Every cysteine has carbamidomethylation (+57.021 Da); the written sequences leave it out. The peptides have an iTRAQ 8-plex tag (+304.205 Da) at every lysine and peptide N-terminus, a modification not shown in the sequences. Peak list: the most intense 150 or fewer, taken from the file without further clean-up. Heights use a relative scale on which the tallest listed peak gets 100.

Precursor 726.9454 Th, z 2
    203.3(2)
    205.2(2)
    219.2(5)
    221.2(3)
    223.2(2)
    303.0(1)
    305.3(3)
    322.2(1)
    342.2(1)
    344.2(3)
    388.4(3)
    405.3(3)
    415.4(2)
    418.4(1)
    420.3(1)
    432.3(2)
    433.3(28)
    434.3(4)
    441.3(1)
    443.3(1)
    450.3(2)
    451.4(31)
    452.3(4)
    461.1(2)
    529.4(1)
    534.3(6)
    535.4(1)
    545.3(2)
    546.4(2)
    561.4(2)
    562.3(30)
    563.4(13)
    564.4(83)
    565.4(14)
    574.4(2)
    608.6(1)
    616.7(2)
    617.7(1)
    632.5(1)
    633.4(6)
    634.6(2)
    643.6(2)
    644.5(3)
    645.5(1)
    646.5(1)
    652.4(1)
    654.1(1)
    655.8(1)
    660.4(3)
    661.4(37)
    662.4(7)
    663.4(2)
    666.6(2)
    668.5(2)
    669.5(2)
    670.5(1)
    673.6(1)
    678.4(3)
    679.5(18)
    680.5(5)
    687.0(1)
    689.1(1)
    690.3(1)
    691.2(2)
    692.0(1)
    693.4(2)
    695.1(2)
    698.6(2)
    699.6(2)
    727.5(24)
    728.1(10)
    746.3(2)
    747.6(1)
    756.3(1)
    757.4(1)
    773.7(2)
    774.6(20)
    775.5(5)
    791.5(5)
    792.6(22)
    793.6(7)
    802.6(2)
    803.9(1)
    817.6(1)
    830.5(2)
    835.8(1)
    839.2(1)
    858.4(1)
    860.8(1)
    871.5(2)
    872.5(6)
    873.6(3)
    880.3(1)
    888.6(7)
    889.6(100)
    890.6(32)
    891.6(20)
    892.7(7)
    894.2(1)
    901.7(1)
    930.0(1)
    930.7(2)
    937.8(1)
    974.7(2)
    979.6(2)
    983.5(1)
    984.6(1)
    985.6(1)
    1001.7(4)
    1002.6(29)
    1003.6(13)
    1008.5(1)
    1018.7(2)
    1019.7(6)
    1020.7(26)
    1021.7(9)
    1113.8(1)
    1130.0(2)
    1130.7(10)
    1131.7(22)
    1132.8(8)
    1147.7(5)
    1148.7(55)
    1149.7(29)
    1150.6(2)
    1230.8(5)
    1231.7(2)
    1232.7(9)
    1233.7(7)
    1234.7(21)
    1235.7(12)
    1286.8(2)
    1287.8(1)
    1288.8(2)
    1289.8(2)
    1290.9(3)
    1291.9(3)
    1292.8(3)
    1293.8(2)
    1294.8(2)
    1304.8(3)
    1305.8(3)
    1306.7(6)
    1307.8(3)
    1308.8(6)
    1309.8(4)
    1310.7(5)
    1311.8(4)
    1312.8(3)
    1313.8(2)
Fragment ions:
- y1, 451.4
- y2, 564.4
- y3, 679.5
- y4, 792.6
- y5, 891.6
- y6, 1020.7
- b1, 433.3
- b2, 562.3
- b3, 661.4
- b5, 889.6
- b6, 1002.6
- b2-NH3, 545.3
- b3-H2O, 643.6
- b3-NH3, 644.5
- b5-NH3, 872.5
- a1, 405.3
- a2, 534.3
- a3, 633.4
- b4 or y4-H2O, 774.6
- y1 isotope, 452.3
- b2 isotope, 563.4
- y2 isotope, 565.4
- b3-NH3 isotope, 645.5
- y3 isotope, 680.5
- y4 isotope, 793.6
- b5 isotope, 890.6
- y5 isotope, 892.7
- y6 isotope, 1021.7
Candidate: QEVIDIK
Match probability: 99%
Mods: only the fixed ones
Elemental formula: C51[13C]14H113N15[15N]2O19
Calculated monoisotopic mass: 1451.8809 Da
Precursor error: -3.2 ppm
Share of listed intensity explained: 55%
Bonds covered: 6 of 6
Neutral mass: 1451.876 Da
Residues the ladder does not order: none

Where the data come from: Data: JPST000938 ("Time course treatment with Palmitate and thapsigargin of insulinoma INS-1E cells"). The sample was taken from Rattus rattus. Sample conditions: material: INS-1E insulinoma cells; strain: INS-1E. Proteins were proteolysed with trypsin. The peptide ions were fragmented by CID; the mass spectrometer was LTQ Orbitrap Velos. Fragment tolerance: 0.5 m/z.